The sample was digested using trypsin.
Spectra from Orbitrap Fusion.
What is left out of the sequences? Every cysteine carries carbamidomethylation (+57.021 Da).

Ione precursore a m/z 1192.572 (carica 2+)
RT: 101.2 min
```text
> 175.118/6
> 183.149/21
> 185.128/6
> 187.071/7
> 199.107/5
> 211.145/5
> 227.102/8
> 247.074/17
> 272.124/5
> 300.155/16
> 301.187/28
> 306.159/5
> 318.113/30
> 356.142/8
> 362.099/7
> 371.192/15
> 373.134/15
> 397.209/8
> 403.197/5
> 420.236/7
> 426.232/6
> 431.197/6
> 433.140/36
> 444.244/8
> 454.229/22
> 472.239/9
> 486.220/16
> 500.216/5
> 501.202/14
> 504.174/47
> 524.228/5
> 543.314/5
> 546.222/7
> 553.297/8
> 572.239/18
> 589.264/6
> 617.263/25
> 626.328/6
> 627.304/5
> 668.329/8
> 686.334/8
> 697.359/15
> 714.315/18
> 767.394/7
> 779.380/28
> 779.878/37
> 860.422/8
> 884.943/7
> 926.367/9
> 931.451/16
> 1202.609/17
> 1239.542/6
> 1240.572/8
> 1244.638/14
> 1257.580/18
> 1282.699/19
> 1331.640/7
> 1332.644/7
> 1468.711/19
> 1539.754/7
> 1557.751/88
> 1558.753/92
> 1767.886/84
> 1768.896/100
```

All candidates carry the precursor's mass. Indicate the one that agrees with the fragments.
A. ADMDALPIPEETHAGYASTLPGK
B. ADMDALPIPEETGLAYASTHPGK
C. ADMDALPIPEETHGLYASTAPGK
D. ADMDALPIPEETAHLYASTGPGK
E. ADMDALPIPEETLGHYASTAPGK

Option B. Ion matches (b and y): 12 for A, 16 for B, 12 for C, 12 for D and 13 for E.

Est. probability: 99%
Annotation: 183.149: internal LP-CO, 185.128: internal AL, 187.071: b2, 199.107: internal PE-CO, 211.145: internal LP, 227.102: internal PE, 247.074: internal DM, 300.155: internal DAL, 301.187: y3, 318.113: b3, 356.142: internal PEE, 362.099: internal DMD, 397.209: internal DALP, 420.236: y4-H2O, 431.197: internal MDAL, 433.140: b4, 504.174: b5, 589.264: a6, 617.263: b6, 626.328: y6, 697.359: y7, 714.315: b7, 779.380: y15 2+, 779.878: y15 2+ isotope, 860.422: y8, 931.451: y9, 1202.609: y12, 1331.640: y13, 1332.644: y13 isotope, 1539.754: y15-H2O, 1557.751: y15, 1558.753: y15 isotope, 1767.886: y17, 1768.896: y17 isotope